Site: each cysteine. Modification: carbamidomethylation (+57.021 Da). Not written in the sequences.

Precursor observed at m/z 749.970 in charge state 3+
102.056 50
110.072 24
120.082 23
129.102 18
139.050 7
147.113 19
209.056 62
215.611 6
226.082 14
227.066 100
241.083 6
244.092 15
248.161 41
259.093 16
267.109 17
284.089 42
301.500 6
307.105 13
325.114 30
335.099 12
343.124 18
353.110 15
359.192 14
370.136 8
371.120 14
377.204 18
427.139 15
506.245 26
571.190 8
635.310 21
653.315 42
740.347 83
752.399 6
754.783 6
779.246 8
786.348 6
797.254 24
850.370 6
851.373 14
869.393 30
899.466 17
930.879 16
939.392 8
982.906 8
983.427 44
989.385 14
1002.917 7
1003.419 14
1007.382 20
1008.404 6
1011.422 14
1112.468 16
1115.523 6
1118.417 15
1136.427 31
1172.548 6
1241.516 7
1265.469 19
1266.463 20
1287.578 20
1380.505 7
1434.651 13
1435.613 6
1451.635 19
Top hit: EN(-nh3)GSCEHPLEENESFEETK
How sure: leaning
Labelled peaks:
102.056 → a1
110.072 → immonium H
120.082 → immonium F
129.102 → y1-H2O
147.113 → y1
209.056 → b2-H2O
226.082 → int. EN-H2O
227.066 → b2
241.083 → int. EE-H2O
244.092 → int. EN
248.161 → y2
259.093 → int. EE
267.109 → int. EH
284.089 → b3
343.124 → a4
353.110 → b4-H2O
359.192 → y3-H2O
371.120 → b4
377.204 → y3
427.139 → int. CEH
506.245 → y4
635.310 → y5-H2O
653.315 → y5
740.347 → y6
754.783 → b13^2
779.246 → b7-H2O
786.348 → y13-NH3^2
797.254 → b7
850.370 → y14-H2O^2
851.373 → y7-H2O
869.393 → y7
930.879 → y15-NH3^2
939.392 → y15^2
982.906 → y16^2
983.427 → y8
989.385 → b9-H2O
1002.917 → y17-NH3^2
1003.419 → y17-NH3^2 13C
1007.382 → b9
1011.422 → y17^2
1112.468 → y9
1118.417 → b10-H2O
1136.427 → b10
1241.516 → y10
1265.469 → b11
1266.463 → b11 13C
1434.651 → y12-NH3
1451.635 → y12

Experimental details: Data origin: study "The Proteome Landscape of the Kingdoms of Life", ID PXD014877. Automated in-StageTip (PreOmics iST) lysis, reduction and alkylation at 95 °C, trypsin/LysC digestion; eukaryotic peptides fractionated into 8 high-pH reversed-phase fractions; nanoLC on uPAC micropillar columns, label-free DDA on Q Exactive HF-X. Recorded for this sample: organism: Gallus gallus; fraction: high-pH fraction 7. enzyme=trypsin. Fragmentation = HCD.